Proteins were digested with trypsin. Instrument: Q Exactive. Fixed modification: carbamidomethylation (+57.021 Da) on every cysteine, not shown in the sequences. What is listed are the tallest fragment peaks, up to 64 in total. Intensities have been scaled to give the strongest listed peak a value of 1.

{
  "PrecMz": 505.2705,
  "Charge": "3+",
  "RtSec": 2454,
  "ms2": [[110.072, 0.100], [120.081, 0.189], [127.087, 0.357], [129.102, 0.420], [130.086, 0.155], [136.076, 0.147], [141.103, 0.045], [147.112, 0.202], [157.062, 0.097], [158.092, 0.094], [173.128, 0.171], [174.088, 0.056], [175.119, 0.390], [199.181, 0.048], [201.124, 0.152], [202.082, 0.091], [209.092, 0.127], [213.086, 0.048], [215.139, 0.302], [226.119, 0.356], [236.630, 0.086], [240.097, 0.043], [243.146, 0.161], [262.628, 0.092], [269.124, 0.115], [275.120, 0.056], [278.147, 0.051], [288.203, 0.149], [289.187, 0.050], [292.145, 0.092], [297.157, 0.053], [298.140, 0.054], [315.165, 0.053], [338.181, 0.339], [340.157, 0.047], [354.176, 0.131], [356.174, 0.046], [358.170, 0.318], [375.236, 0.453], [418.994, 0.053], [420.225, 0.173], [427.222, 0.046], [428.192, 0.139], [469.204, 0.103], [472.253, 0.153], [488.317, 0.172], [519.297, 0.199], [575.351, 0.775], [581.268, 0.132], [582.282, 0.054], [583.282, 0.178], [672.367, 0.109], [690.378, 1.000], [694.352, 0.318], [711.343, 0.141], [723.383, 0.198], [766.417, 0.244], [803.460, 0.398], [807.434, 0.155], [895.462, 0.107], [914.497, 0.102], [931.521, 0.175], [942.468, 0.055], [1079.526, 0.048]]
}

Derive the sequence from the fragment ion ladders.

With m/z 505.2705 and charge 3+, the precursor has a neutral mass of 1512.790 Da.

y-ion ladder, read starting at the C-terminus, from H2O plus a proton (19.018):
y1 175.119: +156.101 = R
y2 288.203: +113.084 = L/I
y3 375.236: +87.033 = S
y4 488.317: +113.081 = L/I
y5 575.351: +87.034 = S
y6 690.378: +115.027 = D
y7 803.460: +113.082 = L/I
y8 931.521: +128.061 = Q
Step from the final y ion to the whole peptide (MH+): 582.28 = an open gap

b ladder from the N-terminus, baseline proton = 1.007:
b2 243.146: +242.139 = a gap that fits E + L/I, or K + N (order open)
b3 358.170: +115.024 = D
b5 583.282: +225.112 = a gap that fits P + Q (order open)
b6 711.343: +128.061 = Q

What the steps support is [242.139 Da]D[225.112 Da]QLDSLSLR; they leave the rest open. Leu and Ile weigh the same, so both are written L.

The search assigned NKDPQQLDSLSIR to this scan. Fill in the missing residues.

NK accounts for the 242.139 gap (calc. 242.138).
PQ accounts for the 225.112 gap (calc. 225.111).
Total: 1512.790 Da calculated, 1512.790 Da from the precursor.

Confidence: 99%
Assignments:
* 158.092 = y1-NH3
* 173.128 = int. SL-CO
* 175.119 = y1
* 201.124 = int. SL
* 213.086 = int. DP
* 226.119 = b2-NH3
* 243.146 = b2
* 288.203 = y2
* 292.145 = b5²⁺
* 354.176 = int. PQQ
* 356.174 = b6²⁺
* 358.170 = b3
* 375.236 = y3
* 469.204 = int. DPQQ
* 488.317 = y4
* 575.351 = y5
* 583.282 = b5
* 672.367 = y6-H2O
* 690.378 = y6
* 711.343 = b6
* 803.460 = y7
* 914.497 = y8-NH3
* 931.521 = y8